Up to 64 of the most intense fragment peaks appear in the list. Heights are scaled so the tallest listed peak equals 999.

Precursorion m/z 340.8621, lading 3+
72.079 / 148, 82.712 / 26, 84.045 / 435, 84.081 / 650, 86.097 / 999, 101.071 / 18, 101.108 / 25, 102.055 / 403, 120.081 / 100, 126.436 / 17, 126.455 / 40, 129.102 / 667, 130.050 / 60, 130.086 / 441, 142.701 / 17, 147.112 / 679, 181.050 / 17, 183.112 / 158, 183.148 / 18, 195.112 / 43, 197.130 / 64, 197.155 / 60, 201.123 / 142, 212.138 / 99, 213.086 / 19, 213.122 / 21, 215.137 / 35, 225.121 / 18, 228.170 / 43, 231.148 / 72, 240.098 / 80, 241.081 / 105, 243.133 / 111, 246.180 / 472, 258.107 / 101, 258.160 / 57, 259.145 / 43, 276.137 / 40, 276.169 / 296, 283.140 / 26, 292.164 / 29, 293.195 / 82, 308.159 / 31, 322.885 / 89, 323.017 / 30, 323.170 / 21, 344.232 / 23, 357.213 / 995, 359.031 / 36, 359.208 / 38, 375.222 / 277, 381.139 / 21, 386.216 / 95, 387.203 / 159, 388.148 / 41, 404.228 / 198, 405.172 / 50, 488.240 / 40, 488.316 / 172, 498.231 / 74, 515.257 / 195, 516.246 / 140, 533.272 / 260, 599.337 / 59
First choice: KFQELEVK
Confidence: 0.99
Modified residues: none
Calculated monoisotopic mass: 1019.5651 Da
Error: -0.7 ppm
Share of listed intensity explained: 82%
Cleavages seen: 6 of 7
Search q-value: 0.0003
Source protein: Uncharacterized protein (SMACR_03465, A0A8S8ZXP4)
Protein positions: 798-805
Species: Sordaria macrospora
Fragment matches:
72.079 / 148 [Imm-V], 82.712 / 26 [none], 84.045 / 435 [Imm-E-H2O], 84.081 / 650 [Imm-K-NH3], 86.097 / 999 [Imm-L/I], 101.071 / 18 [Imm-Q], 101.108 / 25 [a1], 102.055 / 403 [Imm-E], 120.081 / 100 [Imm-F], 126.436 / 17 [none], 126.455 / 40 [none], 129.102 / 667 [y1-H2O], 130.050 / 60 [none], 130.086 / 441 [y1-NH3], 142.701 / 17 [none], 147.112 / 679 [y1], 181.050 / 17 [none], 183.112 / 158 [none], 183.148 / 18 [none], 195.112 / 43 [none], 197.130 / 64 [none], 197.155 / 60 [none], 201.123 / 142 [none], 212.138 / 99 [none], 213.086 / 19 [none], 213.122 / 21 [none], 215.137 / 35 [internal-EL-CO], 225.121 / 18 [internal-EL-H2O], 228.170 / 43 [y2-H2O], 231.148 / 72 [none], 240.098 / 80 [internal-QE-H2O], 241.081 / 105 [none], 243.133 / 111 [internal-EL], 246.180 / 472 [y2], 258.107 / 101 [internal-QE], 258.160 / 57 [b2-H2O], 259.145 / 43 [b2-NH3], 276.137 / 40 [none], 276.169 / 296 [b2], 283.140 / 26 [none], 292.164 / 29 [none], 293.195 / 82 [none], 308.159 / 31 [none], 322.885 / 89 [none], 323.017 / 30 [none], 323.170 / 21 [none], 344.232 / 23 [none], 357.213 / 995 [y3-H2O], 359.031 / 36 [none], 359.208 / 38 [none], 375.222 / 277 [y3], 381.139 / 21 [none], 386.216 / 95 [b3-H2O], 387.203 / 159 [b3-NH3], 388.148 / 41 [none], 404.228 / 198 [b3], 405.172 / 50 [none], 488.240 / 40 [none], 488.316 / 172 [none], 498.231 / 74 [none], 515.257 / 195 [b4-H2O], 516.246 / 140 [b4-NH3], 533.272 / 260 [b4], 599.337 / 59 [y5-H2O]

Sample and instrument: The sample was obtained from Sordaria macrospora. Sample details: strain: R19027 (wild type); genotype: wild type; genome: PRJNA391581; material: mycelium; time: 7 days; medium: BMM liquid medium; method: trypsin digestion, pH 8. Digestion: trypsin.